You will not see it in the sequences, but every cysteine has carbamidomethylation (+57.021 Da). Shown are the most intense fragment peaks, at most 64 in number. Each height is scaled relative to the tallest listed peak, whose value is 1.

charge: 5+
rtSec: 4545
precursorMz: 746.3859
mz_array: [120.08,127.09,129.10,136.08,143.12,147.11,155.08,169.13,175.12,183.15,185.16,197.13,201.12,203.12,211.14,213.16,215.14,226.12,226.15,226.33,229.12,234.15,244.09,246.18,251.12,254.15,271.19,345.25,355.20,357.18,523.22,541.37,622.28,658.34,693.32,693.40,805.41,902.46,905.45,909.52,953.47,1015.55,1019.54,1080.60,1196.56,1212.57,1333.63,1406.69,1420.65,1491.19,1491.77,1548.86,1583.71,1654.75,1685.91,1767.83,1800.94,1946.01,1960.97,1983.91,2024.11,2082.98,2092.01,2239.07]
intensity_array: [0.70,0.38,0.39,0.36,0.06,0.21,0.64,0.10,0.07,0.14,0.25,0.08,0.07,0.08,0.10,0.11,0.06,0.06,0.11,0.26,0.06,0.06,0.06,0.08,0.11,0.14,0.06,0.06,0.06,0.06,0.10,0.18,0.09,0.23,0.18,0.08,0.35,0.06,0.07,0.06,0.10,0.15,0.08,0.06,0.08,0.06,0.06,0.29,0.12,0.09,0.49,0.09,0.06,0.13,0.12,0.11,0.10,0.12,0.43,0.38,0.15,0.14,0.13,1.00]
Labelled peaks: 147.11 -> y1, 246.18 -> y2, 345.25 -> y3, 541.37 -> y5, 271.19 -> y5 2+, 1080.60 -> y10, 1946.01 -> y17, 658.34 -> b6, 805.41 -> b7, 902.46 -> b8, 1015.55 -> b9, 129.10 -> y1-H2O, 357.18 -> int(IDQ), 120.08 -> immonium F, 136.08 -> immonium Y
Match: KLGTEEFPLIDQTFYPNHKEM[Oxidation]LSSTTYPVVVK (probable, 90%)
Formula: C171H263N39O52S
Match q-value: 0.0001
Protein: Synapsin-1 (Syn1, P09951)
Position in protein: 238-269
Protein's organism: Rattus norvegicus
Observed mass: 3726.893 Da
Order not shown by the fragments: K1-E6, I10-Y15, P16-L22, S23-Y27, P28-V29

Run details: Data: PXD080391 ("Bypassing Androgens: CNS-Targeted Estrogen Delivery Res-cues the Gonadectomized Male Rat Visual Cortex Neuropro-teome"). Biological source: Rattus norvegicus. Sample details: strain: Brown Norway; material: visual cortex. Digestion enzyme: trypsin. Acquired on Orbitrap Exploris 480.